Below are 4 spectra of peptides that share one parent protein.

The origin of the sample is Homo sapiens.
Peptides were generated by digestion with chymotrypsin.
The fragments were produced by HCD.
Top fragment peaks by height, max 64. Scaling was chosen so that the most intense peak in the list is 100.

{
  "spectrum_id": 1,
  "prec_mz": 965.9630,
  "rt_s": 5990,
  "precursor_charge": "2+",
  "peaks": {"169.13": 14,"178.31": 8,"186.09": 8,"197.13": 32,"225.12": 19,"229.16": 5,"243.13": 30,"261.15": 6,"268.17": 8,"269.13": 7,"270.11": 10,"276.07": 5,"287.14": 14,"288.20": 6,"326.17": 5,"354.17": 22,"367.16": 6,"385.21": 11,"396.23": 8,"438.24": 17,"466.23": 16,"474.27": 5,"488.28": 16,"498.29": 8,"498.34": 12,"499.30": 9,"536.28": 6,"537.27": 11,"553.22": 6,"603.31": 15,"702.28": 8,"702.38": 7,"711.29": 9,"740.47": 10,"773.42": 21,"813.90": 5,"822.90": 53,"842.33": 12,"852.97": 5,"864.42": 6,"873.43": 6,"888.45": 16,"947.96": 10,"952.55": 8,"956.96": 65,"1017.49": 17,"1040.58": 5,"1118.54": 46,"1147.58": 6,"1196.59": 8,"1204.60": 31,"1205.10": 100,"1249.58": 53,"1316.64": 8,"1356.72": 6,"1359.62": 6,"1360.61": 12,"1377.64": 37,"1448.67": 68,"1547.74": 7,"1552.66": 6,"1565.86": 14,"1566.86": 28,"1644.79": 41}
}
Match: QGTPVAQMTEDAVDAERL (0.99)
Assignments: 288.20 [y2 +RL]; 488.28 [y4 +AE]; 603.31 [y5 +D]; 702.38 [y6 +V]; 773.42 [y7 +A]; 888.45 [y8 +D]; 1017.49 [y9 +E]; 1118.54 [y10 +T]; 1249.58 [y11 +M]; 1377.64 [y12 +Q]; 1448.67 [y13 +A]; 1547.74 [y14 +V]; 1644.79 [y15 +P]; 822.90 [y15^2+]; 873.43 [y16^2+ +T]; 186.09 [b2 +QG]; 287.14 [b3 +T]; 1359.62 [y12-H2O]; 1360.61 [y12-NH3]; 813.90 [y15-H2O^2+]; 864.42 [y16-H2O^2+]; 269.13 [b3-H2O]; 270.11 [b3-NH3]; 367.16 [b4-NH3]; 466.23 [b5-NH3]; 536.28 [b6-H2O]; 537.27 [b6-NH3]; 956.96 [p-H2O^2+]; 169.13 [internal PV-CO]; 197.13 [internal PV]; 268.17 [internal PVA]; 396.23 [internal PVAQ]

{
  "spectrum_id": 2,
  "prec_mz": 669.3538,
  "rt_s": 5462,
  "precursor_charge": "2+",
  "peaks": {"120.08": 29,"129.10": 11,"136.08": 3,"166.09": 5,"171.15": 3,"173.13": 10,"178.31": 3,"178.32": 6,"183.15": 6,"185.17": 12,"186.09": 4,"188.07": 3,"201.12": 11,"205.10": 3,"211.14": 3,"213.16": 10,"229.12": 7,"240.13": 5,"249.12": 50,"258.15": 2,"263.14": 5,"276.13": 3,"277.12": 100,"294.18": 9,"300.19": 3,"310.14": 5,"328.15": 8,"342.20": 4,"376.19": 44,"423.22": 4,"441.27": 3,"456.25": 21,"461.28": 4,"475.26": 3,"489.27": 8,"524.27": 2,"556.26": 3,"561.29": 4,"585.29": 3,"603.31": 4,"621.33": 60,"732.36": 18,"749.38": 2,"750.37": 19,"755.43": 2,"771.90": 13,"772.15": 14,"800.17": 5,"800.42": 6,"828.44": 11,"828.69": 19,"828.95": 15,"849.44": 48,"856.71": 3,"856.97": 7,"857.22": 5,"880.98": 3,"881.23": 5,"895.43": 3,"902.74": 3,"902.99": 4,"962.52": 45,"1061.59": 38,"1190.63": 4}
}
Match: FEVIVEPTEKF (0.99)
Assignments: 166.09 [y1 +F]; 294.18 [y2 +K]; 423.22 [y3 +E]; 524.27 [y4 +T]; 621.33 [y5 +P]; 750.37 [y6 +E]; 849.44 [y7 +V]; 962.52 [y8 +I]; 1061.59 [y9 +V]; 1190.63 [y10 +E]; 277.12 [b2 +FE]; 376.19 [b3 +V]; 489.27 [b4 +I]; 603.31 [y5-H2O]; 732.36 [y6-H2O]; 249.12 [a2]; 461.28 [a4]; 185.17 [internal VI-CO]; 201.12 [internal EV-CO]; 213.16 [internal VI]; 229.12 [internal EV]; 240.13 [internal EK-H2O]; 258.15 [internal EK]; 310.14 [internal EPT-H2O]; 328.15 [internal EPT]; 342.20 [internal EVI]; 441.27 [internal EVIV]; 456.25 [internal PTEK]; 120.08 [Imm-F]

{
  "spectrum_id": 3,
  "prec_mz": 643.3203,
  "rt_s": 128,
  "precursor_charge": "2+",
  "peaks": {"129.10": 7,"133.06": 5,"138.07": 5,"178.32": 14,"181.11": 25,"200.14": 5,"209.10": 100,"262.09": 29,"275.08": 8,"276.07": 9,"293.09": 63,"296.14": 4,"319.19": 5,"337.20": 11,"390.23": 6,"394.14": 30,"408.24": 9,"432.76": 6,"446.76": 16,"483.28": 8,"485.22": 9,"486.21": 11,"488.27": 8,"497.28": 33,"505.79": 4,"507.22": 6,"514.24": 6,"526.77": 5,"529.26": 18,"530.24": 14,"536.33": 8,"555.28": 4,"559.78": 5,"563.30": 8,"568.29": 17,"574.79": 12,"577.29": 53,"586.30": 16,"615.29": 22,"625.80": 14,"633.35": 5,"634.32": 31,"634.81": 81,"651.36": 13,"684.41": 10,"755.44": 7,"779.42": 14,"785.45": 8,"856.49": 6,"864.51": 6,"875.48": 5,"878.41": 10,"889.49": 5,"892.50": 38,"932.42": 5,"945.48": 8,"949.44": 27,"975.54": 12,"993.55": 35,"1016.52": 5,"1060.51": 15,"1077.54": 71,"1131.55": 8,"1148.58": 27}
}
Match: HAKAKDQLTC[Carbamidomethyl]N (0.99)
Assignments: 133.06 [y1 +N]; 293.09 [y2 +C[Carbamidomethyl]]; 394.14 [y3 +T]; 507.22 [y4 +L]; 878.41 [y7 +KDQ]; 949.44 [y8 +A]; 1077.54 [y9 +K]; 1148.58 [y10 +A]; 574.79 [y10^2+]; 209.10 [b2 +HA]; 337.20 [b3 +K]; 408.24 [b4 +A]; 536.33 [b5 +K]; 651.36 [b6 +D]; 779.42 [b7 +Q]; 892.50 [b8 +L]; 446.76 [b8^2+]; 993.55 [b9 +T]; 497.28 [b9^2+]; 577.29 [b10^2+ +C[Carbamidomethyl]]; 275.08 [y2-H2O]; 276.07 [y2-NH3]; 932.42 [y8-NH3]; 1060.51 [y9-NH3]; 1131.55 [y10-NH3]; 319.19 [b3-H2O]; 390.23 [b4-H2O]; 633.35 [b6-H2O]; 875.48 [b8-NH3]; 975.54 [b9-H2O]; 488.27 [b9-H2O^2+]; 568.29 [b10-H2O^2+]; 181.11 [a2]; 864.51 [a8]; 634.32 [p-H2O^2+]; 634.81 [p-NH3^2+]; 200.14 [internal AK]; 262.09 [internal TC[Carbamidomethyl]]

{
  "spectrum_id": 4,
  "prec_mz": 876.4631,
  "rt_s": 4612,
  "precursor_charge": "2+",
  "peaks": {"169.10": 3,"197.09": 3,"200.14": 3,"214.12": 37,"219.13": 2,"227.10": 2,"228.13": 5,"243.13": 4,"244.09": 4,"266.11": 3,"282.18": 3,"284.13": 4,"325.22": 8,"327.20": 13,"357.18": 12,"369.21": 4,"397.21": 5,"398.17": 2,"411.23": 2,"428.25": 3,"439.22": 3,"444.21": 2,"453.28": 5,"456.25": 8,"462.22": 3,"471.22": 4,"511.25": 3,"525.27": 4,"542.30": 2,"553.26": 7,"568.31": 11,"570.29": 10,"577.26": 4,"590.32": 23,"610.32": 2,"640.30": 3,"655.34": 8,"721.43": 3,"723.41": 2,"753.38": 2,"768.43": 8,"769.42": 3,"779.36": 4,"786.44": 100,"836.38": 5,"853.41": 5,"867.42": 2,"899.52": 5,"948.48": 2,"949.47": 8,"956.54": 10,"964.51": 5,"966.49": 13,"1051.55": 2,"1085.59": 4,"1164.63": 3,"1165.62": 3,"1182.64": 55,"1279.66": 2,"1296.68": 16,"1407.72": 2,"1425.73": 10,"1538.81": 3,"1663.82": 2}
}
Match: VNIENPEGIPVKQDSL (0.99)
Assignments: 219.13 [y2 +SL]; 462.22 [y4 +QD]; 590.32 [y5 +K]; 786.44 [y7 +PV]; 899.52 [y8 +I]; 956.54 [y9 +G]; 1085.59 [y10 +E]; 1182.64 [y11 +P]; 1296.68 [y12 +N]; 1425.73 [y13 +E]; 1538.81 [y14 +I]; 214.12 [b2 +VN]; 327.20 [b3 +I]; 456.25 [b4 +E]; 570.29 [b5 +N]; 853.41 [b8 +PEG]; 966.49 [b9 +I]; 444.21 [y4-H2O]; 768.43 [y7-H2O]; 769.42 [y7-NH3]; 1164.63 [y11-H2O]; 1165.62 [y11-NH3]; 1279.66 [y12-NH3]; 1407.72 [y13-H2O]; 197.09 [b2-NH3]; 439.22 [b4-NH3]; 553.26 [b5-NH3]; 779.36 [b7-NH3]; 836.38 [b8-NH3]; 948.48 [b9-H2O]; 949.47 [b9-NH3]; 428.25 [a4]; 542.30 [a5]; 200.14 [internal NI-CO]; 227.10 [internal PE]; 228.13 [internal NI]; 243.13 [internal IE]; 244.09 [internal EN]; 266.11 [internal PEG-H2O]; 284.13 [internal PEG]; 325.22 [internal PVK]; 357.18 [internal NIE]; 397.21 [internal PEGI]; 398.17 [internal NPEG]; 453.28 [internal PVKQ]; 471.22 [internal NIEN]; 568.31 [internal PVKQD]; 655.34 [internal PVKQDS]

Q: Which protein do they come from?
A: Complement C3 (C3, P01024).